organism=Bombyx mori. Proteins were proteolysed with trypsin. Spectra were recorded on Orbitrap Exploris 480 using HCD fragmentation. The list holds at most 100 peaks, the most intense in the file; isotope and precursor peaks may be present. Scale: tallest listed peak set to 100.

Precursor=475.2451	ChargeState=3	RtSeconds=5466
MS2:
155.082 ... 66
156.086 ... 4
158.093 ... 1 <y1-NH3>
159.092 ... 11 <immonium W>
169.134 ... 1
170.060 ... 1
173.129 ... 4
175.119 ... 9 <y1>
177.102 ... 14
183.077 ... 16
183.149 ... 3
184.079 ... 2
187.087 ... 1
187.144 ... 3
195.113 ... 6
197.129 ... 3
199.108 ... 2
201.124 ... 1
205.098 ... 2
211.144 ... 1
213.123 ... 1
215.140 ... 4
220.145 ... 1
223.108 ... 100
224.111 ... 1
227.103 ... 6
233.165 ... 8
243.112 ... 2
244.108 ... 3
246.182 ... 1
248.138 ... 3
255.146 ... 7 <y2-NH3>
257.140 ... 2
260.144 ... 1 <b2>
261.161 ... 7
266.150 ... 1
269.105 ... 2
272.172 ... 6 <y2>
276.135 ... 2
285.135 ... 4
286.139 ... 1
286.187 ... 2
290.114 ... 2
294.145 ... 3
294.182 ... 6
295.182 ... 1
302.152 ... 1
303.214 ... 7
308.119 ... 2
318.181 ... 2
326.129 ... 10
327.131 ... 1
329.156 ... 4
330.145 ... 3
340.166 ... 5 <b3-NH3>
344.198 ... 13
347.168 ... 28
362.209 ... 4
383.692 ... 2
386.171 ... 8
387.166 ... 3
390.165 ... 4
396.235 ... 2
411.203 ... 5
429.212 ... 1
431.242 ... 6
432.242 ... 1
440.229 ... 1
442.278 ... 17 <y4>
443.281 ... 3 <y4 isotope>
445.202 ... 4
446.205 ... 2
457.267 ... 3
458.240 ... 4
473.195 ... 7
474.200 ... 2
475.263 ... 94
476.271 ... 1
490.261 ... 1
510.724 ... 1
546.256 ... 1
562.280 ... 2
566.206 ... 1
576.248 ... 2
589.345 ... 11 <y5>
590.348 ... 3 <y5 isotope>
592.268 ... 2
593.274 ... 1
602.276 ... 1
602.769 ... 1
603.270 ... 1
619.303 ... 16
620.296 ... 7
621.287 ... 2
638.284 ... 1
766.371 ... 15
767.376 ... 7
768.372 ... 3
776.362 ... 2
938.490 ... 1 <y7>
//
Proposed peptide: MKPEYWFGIPR [90%]
Modifications: none
Error: +1.2 ppm
Matched intensity: 11%
Precursor neutral mass: 1422.713 Da
Order taken from the database: M1-K2, P3-E4, Y5-W6, G8-I9